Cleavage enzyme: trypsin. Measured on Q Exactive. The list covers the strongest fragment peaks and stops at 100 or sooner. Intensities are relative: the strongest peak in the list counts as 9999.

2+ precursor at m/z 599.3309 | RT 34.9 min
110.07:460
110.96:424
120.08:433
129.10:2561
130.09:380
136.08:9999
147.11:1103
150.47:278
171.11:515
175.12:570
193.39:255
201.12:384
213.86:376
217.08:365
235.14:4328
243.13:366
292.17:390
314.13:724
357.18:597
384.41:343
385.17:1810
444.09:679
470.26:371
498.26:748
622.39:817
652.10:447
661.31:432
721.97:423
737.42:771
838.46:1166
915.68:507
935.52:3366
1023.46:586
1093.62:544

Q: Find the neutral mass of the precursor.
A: By the relation M = (m/z − 1.00728) × 2, M is 1196.647 Da.

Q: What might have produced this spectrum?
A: VYPTDALYKK
Reliability: 0.99
Competing matches: n/a

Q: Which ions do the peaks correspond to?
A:
m/z 129.10: y(1)-H2O
m/z 130.09: y(1)-NH3
m/z 136.08: immonium Y
m/z 147.11: y(1)
m/z 217.08: internal-TD
m/z 235.14: a(2)
m/z 292.17: internal-YK
m/z 314.13: internal-PTD
m/z 385.17: internal-PTDA
m/z 498.26: internal-PTDAL
m/z 622.39: y(5)
m/z 737.42: y(6)
m/z 838.46: y(7)
m/z 935.52: y(8)

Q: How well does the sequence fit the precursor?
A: Calc. m/z 599.3293, error +2.6 ppm.